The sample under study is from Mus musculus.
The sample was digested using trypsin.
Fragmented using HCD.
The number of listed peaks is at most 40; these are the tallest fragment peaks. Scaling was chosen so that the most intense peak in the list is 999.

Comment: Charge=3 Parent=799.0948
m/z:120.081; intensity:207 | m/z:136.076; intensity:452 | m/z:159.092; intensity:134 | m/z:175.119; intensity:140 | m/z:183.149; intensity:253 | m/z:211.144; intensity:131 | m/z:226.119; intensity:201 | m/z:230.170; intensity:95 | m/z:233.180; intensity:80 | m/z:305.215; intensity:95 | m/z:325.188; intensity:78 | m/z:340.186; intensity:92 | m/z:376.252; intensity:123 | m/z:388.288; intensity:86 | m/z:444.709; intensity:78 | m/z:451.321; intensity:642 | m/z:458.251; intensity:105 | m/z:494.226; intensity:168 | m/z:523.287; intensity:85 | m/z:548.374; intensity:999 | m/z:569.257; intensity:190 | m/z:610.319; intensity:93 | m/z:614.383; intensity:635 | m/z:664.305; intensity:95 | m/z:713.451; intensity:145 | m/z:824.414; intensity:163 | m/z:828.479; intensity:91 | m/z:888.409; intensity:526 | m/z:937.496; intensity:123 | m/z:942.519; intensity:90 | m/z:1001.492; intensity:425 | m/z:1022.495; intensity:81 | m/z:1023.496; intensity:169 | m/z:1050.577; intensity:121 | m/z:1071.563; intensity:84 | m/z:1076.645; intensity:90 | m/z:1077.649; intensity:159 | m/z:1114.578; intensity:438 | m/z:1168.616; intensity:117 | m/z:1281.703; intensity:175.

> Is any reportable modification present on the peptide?
Modified: yes (a TMTpro tag on the N-terminus, oxidation on M2 and a TMTpro tag on K15).

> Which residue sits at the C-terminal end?
K, lysine.

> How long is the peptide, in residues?
15 amino acid residues.

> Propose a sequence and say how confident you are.
(tmtpro)-AM(ox)SYDLLPIENDVYK(tmtpro)
ID confidence: 99%

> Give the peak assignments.
  451.321 y(1)
  614.383 y(2)
  713.451 y(3)
  828.479 y(4)
  942.519 y(5)
  1071.563 y(6)
  1281.703 y(8)
  376.252 b(1)
  523.287 b(2)
  610.319 b(3)
  888.409 b(5)
  1001.492 b(6)
  1114.578 b(7)
  824.414 b(5)-CH4SO
  937.496 b(6)-CH4SO
  1050.577 b(7)-CH4SO
  183.149 internal-LP-CO
  211.144 internal-LP
  340.186 internal-PIE
  569.257 internal-PIEND
  136.076 imm(Y)
  305.215 tag ion

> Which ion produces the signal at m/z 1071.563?
The annotation at m/z 1071.563 is y(6), which stands for the last 6 residues (ENDVYK), charge 1+.

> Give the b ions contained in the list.
b1, b2, b3, b5, b6 and b7.